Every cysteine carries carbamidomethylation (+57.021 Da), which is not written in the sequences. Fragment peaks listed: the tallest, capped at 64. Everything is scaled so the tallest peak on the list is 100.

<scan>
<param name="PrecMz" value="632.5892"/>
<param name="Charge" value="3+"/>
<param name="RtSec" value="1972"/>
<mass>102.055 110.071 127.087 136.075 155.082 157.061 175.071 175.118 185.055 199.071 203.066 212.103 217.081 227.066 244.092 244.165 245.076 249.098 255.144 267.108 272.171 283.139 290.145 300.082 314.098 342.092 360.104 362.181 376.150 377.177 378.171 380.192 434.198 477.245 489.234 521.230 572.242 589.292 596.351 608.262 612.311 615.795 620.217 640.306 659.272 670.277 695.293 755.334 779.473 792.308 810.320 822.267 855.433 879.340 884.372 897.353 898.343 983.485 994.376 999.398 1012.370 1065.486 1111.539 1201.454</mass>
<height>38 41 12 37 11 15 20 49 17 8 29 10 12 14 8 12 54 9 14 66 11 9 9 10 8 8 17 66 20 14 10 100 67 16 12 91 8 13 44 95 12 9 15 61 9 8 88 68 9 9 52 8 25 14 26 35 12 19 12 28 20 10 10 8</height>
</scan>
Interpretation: HELPYDEDSDSSSGSDR
Conf.: confident, 99%
Chemical formula: C75H110N22O36
Mass error: +0.2 ppm
Explained intensity: 82%
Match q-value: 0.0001
Neutral mass: 1894.746 Da
Assignments: 175.118 -> y1 | 290.145 -> y2 | 377.177 -> y3 | 434.198 -> y4 | 521.230 -> y5 | 608.262 -> y6 | 695.293 -> y7 | 810.320 -> y8 | 897.353 -> y9 | 1012.370 -> y10 | 267.108 -> b2 | 380.192 -> b3 | 477.245 -> b4 | 640.306 -> b5 | 755.334 -> b6 | 378.171 -> b6^2 | 884.372 -> b7 | 999.398 -> b8 | 1201.454 -> b10 | 792.308 -> y8-H2O | 879.340 -> y9-H2O | 994.376 -> y10-H2O | 620.217 -> y12-NH3^2 | 249.098 -> b2-H2O | 362.181 -> b3-H2O | 612.311 -> a5 | 157.061 -> internal-SS-H2O | 175.071 -> internal-SS | 185.055 -> internal-DS-H2O | 203.066 -> internal-DS | 217.081 -> internal-DE-CO | 227.066 -> internal-DE-H2O | 245.076 -> internal-DE | 342.092 -> internal-DED-H2O | 360.104 -> internal-DED | 376.150 -> internal-PYD | 489.234 -> internal-LPYD | 102.055 -> Imm-E | 110.071 -> Imm-H | 136.075 -> Imm-Y

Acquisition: Source species: Marchantia polymorpha. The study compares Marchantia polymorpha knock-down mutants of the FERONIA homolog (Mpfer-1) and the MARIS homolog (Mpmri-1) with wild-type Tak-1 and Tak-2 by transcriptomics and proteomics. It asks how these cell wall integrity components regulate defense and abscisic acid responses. Sample conditions: run type: fraction series; material: thallus with rhizoids; pooled conditions: Tak-1, Tak-2, Mpfer-1, Mpmri-1; extract: strong cation exchange fractionation; fraction: SCX fraction 5. The peptides result from digestion with trypsin. Recorded with HCD fragmentation (instrument: Q Exactive Plus).